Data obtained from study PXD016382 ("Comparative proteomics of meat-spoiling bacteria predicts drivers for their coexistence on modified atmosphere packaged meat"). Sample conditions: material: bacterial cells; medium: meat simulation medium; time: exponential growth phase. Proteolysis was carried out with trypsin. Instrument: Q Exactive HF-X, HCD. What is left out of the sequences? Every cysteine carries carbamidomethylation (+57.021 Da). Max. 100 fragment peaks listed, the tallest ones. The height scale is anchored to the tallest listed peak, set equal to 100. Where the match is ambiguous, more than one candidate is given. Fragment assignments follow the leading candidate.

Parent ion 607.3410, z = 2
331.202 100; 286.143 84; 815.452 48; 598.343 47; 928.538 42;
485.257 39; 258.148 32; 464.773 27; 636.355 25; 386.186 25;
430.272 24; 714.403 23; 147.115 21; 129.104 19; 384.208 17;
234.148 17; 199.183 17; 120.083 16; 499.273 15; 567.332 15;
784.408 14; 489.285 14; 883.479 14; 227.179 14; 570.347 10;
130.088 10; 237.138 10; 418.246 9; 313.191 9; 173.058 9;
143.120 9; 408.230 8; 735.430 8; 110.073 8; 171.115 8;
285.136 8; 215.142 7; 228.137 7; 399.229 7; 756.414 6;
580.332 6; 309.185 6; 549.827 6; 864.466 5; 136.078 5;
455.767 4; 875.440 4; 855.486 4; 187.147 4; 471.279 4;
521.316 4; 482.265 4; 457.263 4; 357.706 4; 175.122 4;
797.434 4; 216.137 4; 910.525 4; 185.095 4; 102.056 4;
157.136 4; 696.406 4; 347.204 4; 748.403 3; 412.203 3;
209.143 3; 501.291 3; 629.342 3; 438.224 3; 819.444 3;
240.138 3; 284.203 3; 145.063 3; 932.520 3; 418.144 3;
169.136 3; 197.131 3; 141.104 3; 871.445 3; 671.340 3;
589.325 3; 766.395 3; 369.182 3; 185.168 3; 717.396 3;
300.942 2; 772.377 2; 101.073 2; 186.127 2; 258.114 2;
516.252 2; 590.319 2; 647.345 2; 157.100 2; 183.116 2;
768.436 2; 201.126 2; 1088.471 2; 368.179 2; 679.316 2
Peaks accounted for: 147.115: y1 +K, 234.148: y2 +S, 331.202: y3 +P, 430.272: y4 +V, 567.332: y5 +H, 714.403: y6 +F, 357.706: y6++, 815.452: y7 +T, 408.230: y7++, 928.538: y8 +L, 464.773: y8++, 521.316: y9++ +I, 549.827: y10++ +G, 173.058: b2 +DG, 286.143: b3 +I, 399.229: b4 +L, 647.345: b6 +TF, 784.408: b7 +H, 883.479: b8 +V, 129.104: y1-H2O, 130.088: y1-NH3, 216.137: y2-H2O, 313.191: y3-H2O, 797.434: y7-H2O, 910.525: y8-H2O, 455.767: y8-H2O++, 482.265: b5-H2O, 629.342: b6-H2O, 766.395: b7-H2O, 145.063: a2, 258.148: a3, 756.414: a7, 855.486: a8, 143.120: internal GI-CO, 157.100: internal PS-CO, 169.136: internal VP-CO, 171.115: internal GI, 185.095: internal PS, 187.147: internal LT-CO, 197.131: internal VP, 199.183: internal IL-CO, 209.143: internal HV-CO, 215.142: internal LT, 227.179: internal IL, 237.138: internal HV, 284.203: internal GIL, 285.136: internal FH, 368.179: internal TFH-H2O, 384.208: internal FHV, 386.186: internal TFH, 485.257: internal TFHV, 499.273: internal LTFH, 110.073: Imm-H, 120.083: Imm-F
Top candidate: DGILTFHVPSK
Confidence in the match: 99%
Monoisotopic mass: 1212.6503 Da
Explained intensity: 77%
Cleavages seen: 10 of 10
From protein: YvlB/LiaX N-terminal domain-containing protein (RAK27_08825, A0AAW9JT34)
Residues: 169-179
Protein's organism: Carnobacterium maltaromaticum
Neutral mass: 1212.667 Da
Stretches of unproven order: none
Probable co-eluting peptide: INVNTECQEVFAAATR [z=3] - 175.122: y1, 228.137: b2, 418.246: y4, 489.285: y5, 636.355: y6, 735.430: y7, 864.466: y8